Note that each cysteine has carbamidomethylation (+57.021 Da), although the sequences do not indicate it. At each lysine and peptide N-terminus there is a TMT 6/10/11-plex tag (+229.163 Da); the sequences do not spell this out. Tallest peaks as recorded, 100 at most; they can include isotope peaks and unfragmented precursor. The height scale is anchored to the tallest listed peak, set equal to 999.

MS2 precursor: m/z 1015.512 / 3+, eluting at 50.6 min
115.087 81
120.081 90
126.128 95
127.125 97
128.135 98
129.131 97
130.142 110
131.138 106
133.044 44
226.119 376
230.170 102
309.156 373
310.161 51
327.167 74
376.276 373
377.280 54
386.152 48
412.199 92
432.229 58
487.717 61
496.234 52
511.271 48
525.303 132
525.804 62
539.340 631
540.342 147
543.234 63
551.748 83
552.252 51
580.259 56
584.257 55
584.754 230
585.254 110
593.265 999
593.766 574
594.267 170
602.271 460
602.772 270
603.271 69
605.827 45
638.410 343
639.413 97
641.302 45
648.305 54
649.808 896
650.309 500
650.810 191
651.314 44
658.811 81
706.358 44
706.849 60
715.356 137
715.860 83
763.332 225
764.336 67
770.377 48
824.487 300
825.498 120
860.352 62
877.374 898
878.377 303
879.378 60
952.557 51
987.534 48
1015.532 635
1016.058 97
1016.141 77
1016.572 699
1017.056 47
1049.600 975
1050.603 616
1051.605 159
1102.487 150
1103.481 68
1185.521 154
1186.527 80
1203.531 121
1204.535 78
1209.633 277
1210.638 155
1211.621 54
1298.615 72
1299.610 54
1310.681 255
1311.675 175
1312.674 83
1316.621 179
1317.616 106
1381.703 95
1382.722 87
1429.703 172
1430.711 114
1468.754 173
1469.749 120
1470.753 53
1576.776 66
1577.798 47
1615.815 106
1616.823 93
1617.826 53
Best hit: SDSEDNPQTLLFSATCPQWVYK
Conf.: 0.99
Modified residues: only the fixed ones | Matched intensity: 59% | Bonds covered: 17 of 21 | Residues the ladder does not order: S1-D2, S3-E4, P7-Q8, P17-Q18
Peaks accounted for: 376.276 (y1+) | 539.340 (y2+) | 638.410 (y3+) | 824.487 (y4+) | 1049.600 (y6+) | 525.303 (y6++) | 1209.633 (y7+) | 1310.681 (y8+) | 1381.703 (y9+) | 1468.754 (y10+) | 1615.815 (y11+) | 432.229 (b2+) | 648.305 (b4+) | 763.332 (b5+) | 877.374 (b6+) | 1102.487 (b8+) | 1203.531 (b9+) | 1316.621 (b10+) | 1429.703 (b11+) | 1576.776 (b12+) | 860.352 (b6-NH3+) | 1185.521 (b9-H2O+) | 1298.615 (b10-H2O+) | 226.119 (int. PQ) | 309.156 (int. PQT-H2O) | 327.167 (int. PQT) | 386.152 (int. CPQ) | 412.199 (int. PQW) | 511.271 (int. PQWV) | 120.081 (immonium F) | 133.044 (immonium C(cam)) | 230.170 (whole tag) | 126.128 (tag reporter) | 127.125 (tag reporter) | 128.135 (tag reporter) | 129.131 (tag reporter) | 130.142 (tag reporter) | 131.138 (tag reporter) | 310.161 (int. PQT-H2O iso1) | 377.280 (y1+ iso1) | 525.804 (y6++ iso1) | 540.342 (y2+ iso1) | 639.413 (y3+ iso1) | 764.336 (b5+ iso1) | 825.498 (y4+ iso1) | 878.377 (b6+ iso1) | 879.378 (b6+ iso2) | 1050.603 (y6+ iso1) | 1051.605 (y6+ iso2) | 1103.481 (b8+ iso1) | 1186.527 (b9-H2O+ iso1) | 1204.535 (b9+ iso1) | 1210.638 (y7+ iso1) | 1299.610 (b10-H2O+ iso1) | 1311.675 (y8+ iso1) | 1312.674 (y8+ iso2) | 1317.616 (b10+ iso1) | 1430.711 (b11+ iso1) | 1469.749 (y10+ iso1) | 1470.753 (y10+ iso2) | 1616.823 (y11+ iso1) | 1617.826 (y11+ iso2)

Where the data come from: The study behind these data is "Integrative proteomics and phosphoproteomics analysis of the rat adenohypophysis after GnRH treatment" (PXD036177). The sample derives from Rattus norvegicus. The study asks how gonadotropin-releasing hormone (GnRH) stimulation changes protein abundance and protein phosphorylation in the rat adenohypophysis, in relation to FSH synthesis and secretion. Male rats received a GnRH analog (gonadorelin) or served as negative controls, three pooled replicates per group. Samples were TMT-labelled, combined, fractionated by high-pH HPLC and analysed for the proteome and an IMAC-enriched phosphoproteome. Sample details: material: adenohypophysis; multiplexed conditions: negative control and GnRH (gonadorelin) treated. Digestion protease: trypsin. Instrument: Q Exactive HF, HCD.